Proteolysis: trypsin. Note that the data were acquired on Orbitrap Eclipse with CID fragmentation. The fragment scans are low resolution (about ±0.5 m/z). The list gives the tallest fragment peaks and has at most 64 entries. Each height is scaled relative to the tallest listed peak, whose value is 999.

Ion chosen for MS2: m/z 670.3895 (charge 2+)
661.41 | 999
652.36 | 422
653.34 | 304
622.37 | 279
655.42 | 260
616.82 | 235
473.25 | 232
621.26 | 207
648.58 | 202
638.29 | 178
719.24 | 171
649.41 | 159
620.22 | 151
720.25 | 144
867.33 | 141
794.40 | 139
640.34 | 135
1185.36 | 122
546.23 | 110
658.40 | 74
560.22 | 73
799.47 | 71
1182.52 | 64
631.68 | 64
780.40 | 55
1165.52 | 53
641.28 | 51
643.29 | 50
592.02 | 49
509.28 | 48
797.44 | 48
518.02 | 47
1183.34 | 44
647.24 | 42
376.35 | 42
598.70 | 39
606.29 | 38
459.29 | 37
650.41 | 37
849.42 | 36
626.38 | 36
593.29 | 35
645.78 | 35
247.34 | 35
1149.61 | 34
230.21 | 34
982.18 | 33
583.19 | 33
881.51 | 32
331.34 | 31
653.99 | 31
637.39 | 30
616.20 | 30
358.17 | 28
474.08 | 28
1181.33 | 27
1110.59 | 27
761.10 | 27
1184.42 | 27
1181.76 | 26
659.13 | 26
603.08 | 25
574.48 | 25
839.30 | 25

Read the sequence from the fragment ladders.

The precursor at m/z 670.3895 with charge 2+ has a neutral mass of 1338.764 Da.

The y-ion series, read from the C-terminus, with a start of 19.018 (water plus a proton):
y1 376.35: +357.33 = K(+229.16)
y2 473.25: +96.90 = P
y3 560.22: +86.97 = S
y5 794.40: +234.18 = a gap that fits A + Y, or F + S, or H + P, or M(+15.99) + S (order open)
y6 881.51: +87.11 = S
Difference between MH+ and the last y ion: 458.26 = a gap that fits D + N, or Q + T, after taking off the terminal +229.16 (order open)

For the b series, read from the N-terminus and start from a proton (1.007):
b2 459.29: +458.28 = a gap that fits D + N, or Q + T, after taking off the terminal +229.16 (order open)
b3 546.23: +86.94 = S
b4 643.29: +97.06 = P
b5 780.40: +137.11 = H
b6 867.33: +86.93 = S
Taking water and the last b ion from MH+ leaves 454.43 = a gap that fits K(+229.16) + P (order open)

That gives {458.28}SPHSPK(tmt); these steps do not settle the rest.

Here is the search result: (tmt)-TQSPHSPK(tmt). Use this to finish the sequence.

458.28 = (tmt)-TQ (calculated 458.269)
Total: 1338.766 Da calculated, 1338.764 Da from the precursor.

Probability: 99%
Fragment assignments: y1-H2O (358.17), y1 (376.35), b2 (459.29), y2 (473.25), y2 isotope (474.08), b3 (546.23), y3 (560.22), b4 (643.29), precursor-H2O++ (661.41), b5 (780.40), y5 (794.40), b6-H2O (849.42), b6 (867.33), y6 (881.51)